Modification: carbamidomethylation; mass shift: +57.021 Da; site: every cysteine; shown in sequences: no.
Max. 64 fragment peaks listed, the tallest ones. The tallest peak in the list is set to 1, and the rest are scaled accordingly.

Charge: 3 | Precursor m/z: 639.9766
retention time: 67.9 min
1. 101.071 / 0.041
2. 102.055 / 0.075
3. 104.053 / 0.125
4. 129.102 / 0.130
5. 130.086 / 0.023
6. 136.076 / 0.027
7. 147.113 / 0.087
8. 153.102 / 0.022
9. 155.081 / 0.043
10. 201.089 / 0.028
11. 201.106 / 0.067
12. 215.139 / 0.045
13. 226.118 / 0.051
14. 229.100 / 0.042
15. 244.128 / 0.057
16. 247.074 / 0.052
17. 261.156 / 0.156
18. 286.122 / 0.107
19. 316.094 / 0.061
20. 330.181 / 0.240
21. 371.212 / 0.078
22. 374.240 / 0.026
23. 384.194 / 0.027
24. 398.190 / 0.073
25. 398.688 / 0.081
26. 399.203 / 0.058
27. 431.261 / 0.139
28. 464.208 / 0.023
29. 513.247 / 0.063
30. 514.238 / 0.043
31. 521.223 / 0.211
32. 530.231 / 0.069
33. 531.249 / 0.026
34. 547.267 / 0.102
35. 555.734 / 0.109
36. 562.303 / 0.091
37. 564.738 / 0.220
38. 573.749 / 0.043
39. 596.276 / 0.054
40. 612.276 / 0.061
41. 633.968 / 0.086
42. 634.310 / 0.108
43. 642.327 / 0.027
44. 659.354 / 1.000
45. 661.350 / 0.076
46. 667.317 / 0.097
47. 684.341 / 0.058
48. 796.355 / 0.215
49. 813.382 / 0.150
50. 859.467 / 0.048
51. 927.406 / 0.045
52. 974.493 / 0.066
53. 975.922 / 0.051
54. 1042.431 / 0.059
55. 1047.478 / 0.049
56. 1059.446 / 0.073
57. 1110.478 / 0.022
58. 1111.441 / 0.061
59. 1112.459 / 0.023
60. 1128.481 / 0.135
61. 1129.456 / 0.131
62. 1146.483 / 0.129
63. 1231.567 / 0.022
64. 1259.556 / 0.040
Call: QAQREAEMDSIPMGLNK (prob. 99%)
Mods: none | Formula: C78H132N24O28S2 | Explained intensity: 83% | Backbone bonds with an ion: 11 of 16 | Protein's organism: Homo sapiens | Observed mass: 1916.908 Da
What each peak is:
101.071,a1
102.055,immonium E
104.053,immonium M
129.102,y1-H2O
130.086,y1-NH3
147.113,y1
201.089,int EA
201.106,int PM-CO
229.100,int PM
244.128,y2-NH3
247.074,int MD
261.156,y2
286.122,int PMG
330.181,y6 2+
374.240,y3
398.190,b7-H2O 2+
398.688,b7-NH3 2+
399.203,int IPMG
431.261,y4
464.208,b8-NH3 2+
513.247,int PMGLN
521.223,b9-H2O 2+
530.231,b9 2+
562.303,y5
564.738,b10-H2O 2+
573.749,b10 2+
596.276,b5-NH3
633.968,precursor-H2O 3+
634.310,precursor-NH3 3+
642.327,y6-NH3
659.354,y6
667.317,b6-NH3
684.341,b6
796.355,b7-NH3
813.382,b7
859.467,y8
927.406,b8-NH3
974.493,y9
1042.431,b9-NH3
1059.446,b9
1128.481,b10-H2O
1129.456,b10-NH3
1146.483,b10
1231.567,a11
1259.556,b11

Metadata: Species of origin: Homo sapiens. Sample conditions: method: Q Exactive, LC-MS/MS. Digestion protease: trypsin. The data were collected using HCD fragmentation.